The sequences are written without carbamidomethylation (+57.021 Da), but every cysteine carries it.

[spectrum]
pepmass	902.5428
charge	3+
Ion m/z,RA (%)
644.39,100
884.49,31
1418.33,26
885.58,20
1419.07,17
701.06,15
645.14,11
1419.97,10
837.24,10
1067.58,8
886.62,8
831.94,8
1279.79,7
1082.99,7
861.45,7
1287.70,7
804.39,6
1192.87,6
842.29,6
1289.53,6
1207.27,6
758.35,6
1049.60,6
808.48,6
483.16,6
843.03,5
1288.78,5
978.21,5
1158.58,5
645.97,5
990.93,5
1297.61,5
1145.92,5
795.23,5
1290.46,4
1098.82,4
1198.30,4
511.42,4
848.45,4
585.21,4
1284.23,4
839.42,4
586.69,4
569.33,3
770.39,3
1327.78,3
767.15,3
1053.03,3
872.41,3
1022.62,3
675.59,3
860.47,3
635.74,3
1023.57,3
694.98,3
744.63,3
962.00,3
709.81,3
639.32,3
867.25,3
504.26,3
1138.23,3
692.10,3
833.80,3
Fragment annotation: 644.39 y12^2+; 1419.07 b14; 701.06 b14-18^2+; 1419.97 b14 isotope; 837.24 y24^3+ or y16^2+; 1287.70 y12; 1049.60 b21^2+; 808.48 y7; 1288.78 y12 isotope; 978.21 y19^2+; 848.45 b8; 1022.62 y9
Leading candidate: VPITVIKPIALSGEPPALTLSNLSFK
Probability correct: 0.99
Modified residues: none
Molecular formula: C127H213N29O35
Precursor error: +10.6 ppm
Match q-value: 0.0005
Measured neutral mass: 2704.607 Da
Order taken from the database: V1-K7, I9-E14, P15-A17, L18-T19, L20-S21, N22-K26

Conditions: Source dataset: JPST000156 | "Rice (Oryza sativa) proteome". The specimen is from Oryza sativa. The sample: material: undifferentiated cultured cells; extract: tryptic digest; fraction: IEF fraction 5. The digest was prepared with trypsin. Spectra from LTQ Orbitrap. Fragments were measured at unit resolution, so match them within 0.5 m/z.